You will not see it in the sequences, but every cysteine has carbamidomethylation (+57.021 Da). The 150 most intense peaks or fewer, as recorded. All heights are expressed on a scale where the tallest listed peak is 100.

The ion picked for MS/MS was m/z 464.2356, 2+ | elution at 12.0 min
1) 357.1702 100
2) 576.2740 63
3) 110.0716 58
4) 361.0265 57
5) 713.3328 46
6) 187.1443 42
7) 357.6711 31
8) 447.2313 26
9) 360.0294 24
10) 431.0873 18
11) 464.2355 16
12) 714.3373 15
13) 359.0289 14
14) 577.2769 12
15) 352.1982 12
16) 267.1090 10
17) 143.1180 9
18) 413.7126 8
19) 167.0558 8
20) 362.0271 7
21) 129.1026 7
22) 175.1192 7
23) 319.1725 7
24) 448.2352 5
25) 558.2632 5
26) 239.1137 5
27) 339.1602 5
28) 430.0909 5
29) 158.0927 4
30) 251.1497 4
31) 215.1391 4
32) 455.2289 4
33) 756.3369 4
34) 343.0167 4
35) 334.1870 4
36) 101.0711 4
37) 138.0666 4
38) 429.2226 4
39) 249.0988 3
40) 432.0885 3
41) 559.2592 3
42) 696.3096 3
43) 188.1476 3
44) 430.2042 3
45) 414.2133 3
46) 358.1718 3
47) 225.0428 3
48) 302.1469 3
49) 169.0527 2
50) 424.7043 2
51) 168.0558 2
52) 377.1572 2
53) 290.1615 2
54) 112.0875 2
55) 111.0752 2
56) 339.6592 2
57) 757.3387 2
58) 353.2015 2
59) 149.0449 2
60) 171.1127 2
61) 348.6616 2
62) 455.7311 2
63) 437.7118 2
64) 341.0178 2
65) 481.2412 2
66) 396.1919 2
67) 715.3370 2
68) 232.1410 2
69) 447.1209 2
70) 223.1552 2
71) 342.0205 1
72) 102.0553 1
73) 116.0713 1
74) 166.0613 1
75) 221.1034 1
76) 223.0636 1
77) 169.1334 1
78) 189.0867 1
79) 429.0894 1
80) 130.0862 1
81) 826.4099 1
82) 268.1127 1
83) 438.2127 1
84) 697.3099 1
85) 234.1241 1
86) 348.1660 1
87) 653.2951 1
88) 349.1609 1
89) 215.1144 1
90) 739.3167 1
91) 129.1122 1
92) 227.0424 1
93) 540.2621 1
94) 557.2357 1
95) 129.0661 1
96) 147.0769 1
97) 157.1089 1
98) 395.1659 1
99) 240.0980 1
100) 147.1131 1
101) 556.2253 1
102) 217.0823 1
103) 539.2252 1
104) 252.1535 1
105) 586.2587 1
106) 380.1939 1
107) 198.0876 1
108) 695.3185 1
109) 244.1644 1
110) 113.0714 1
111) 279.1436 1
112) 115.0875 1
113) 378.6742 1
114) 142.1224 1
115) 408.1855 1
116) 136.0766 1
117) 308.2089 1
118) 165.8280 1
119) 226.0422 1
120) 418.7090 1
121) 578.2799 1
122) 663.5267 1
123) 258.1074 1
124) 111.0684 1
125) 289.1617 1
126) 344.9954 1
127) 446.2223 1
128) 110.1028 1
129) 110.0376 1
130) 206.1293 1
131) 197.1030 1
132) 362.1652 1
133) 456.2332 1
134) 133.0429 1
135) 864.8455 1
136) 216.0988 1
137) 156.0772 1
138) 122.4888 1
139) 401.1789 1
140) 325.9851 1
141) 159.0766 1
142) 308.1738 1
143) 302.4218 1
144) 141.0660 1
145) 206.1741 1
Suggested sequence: TLHEQSGR (near certain)
Modified residues: none
Chemical formula: C37H62N14O14
Calculated monoisotopic mass: 926.4570 Da
Mass error: -0.4 ppm
Order taken from the database: none
Fragment matches:
immonium Q 101.0711
immonium E 102.0553
immonium H 110.0716
immonium H M+1 111.0752
immonium R-NH3 112.0875
immonium R 129.1122
y1-H2O 157.1089
y1-NH3 158.0927
y1 175.1192
a2 187.1443
a2 M+1 188.1476
QS-H2O internal 198.0876
y2-NH3 215.1144
b2 215.1391
QS internal 216.0988
LH-CO internal 223.1552
y2 232.1410
HE-CO internal 239.1137
EQ-H2O internal 240.0980
HE-H2O internal 249.0988
LH internal 251.1497
LH internal M+1 252.1535
EQ internal 258.1074
HE internal 267.1090
HE internal M+1 268.1127
y3-NH3 302.1469
y3 319.1725
b3-H2O 334.1870
y6-H2O^2 348.1660
b3 352.1982
b3 M+1 353.2015
y6^2 357.1702
y6^2 M+1 357.6711
y6^2 M+2 358.1718
HEQ-H2O internal 377.1572
LHE internal 380.1939
HEQ internal 395.1659
y7^2 413.7126
y7^2 M+1 414.2133
y4-H2O 429.2226
y4-NH3 430.2042
y4 447.2313
y4 M+1 448.2352
precursor-H2O^2 455.2289
precursor-H2O^2 M+1 455.7311
precursor-H2O^2 M+2 456.2332
precursor^2 464.2355
b4 481.2412
y5-H2O 558.2632
y5 576.2740
y5 M+1 577.2769
y5 M+2 578.2799
y6-H2O 695.3185
y6-NH3 696.3096
y6-NH3 M+1 697.3099
y6 713.3328
y6 M+1 714.3373
y6 M+2 715.3370
y7 826.4099

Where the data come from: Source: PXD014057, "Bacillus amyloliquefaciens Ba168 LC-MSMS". The sample was prepared from Bacillus amyloliquefaciens. Sample conditions: strain: Ba168 (CGMCC 6462); material: culture supernatant proteins; medium: inorganic nitrogen medium (glucose, ammonium sulfate); time: 72 h; extract: ammonium sulfate precipitate, tryptic digest. Proteins were subjected to digestion with trypsin. Acquired on Q Exactive.